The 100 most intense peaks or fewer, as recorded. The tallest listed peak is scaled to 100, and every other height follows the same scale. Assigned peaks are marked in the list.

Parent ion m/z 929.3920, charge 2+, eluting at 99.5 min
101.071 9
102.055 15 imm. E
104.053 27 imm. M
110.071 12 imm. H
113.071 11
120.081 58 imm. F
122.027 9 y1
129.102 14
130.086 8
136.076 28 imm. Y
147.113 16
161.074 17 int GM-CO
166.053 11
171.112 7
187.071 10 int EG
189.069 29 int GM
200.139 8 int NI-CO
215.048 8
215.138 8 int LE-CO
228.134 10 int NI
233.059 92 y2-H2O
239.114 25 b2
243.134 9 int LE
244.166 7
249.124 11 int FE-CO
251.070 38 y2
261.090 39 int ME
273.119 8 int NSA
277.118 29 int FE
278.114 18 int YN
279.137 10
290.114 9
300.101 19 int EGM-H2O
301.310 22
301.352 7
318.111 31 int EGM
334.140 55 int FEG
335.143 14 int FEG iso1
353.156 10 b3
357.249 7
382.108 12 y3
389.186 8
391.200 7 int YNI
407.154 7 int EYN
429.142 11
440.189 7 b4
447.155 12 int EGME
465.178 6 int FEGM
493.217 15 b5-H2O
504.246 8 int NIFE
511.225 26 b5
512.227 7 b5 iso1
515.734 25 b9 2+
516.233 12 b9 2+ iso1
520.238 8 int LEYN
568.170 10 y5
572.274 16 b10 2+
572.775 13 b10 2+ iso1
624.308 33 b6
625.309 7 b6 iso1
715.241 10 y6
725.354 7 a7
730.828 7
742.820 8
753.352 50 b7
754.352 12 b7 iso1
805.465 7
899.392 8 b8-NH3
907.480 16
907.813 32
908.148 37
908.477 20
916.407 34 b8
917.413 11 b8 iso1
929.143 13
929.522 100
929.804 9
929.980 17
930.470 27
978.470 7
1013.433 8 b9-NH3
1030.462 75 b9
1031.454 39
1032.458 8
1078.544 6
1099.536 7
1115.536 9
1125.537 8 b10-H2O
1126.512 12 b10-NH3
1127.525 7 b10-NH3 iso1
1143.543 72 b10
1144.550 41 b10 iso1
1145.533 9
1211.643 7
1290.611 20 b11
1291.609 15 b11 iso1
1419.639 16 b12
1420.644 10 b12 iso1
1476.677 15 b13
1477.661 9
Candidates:
- THNSALEYNIFEGMEC: 99%
Monoisotopic mass: 1856.7709 Da
Mass error: -0.8 ppm
Explained intensity: 70%
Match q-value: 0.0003
Taxon: Mus musculus
Observed mass: 1856.769 Da

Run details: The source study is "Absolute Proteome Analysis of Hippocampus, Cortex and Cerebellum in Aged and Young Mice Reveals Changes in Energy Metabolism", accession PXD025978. Sample source (organism): Mus musculus. Experimental condition: strain: C57BL/10J; extract: SDS lysate, MED FASP LysC and trypsin digest. Peptides were generated by digestion with trypsin. Measured on Q Exactive HF (HCD).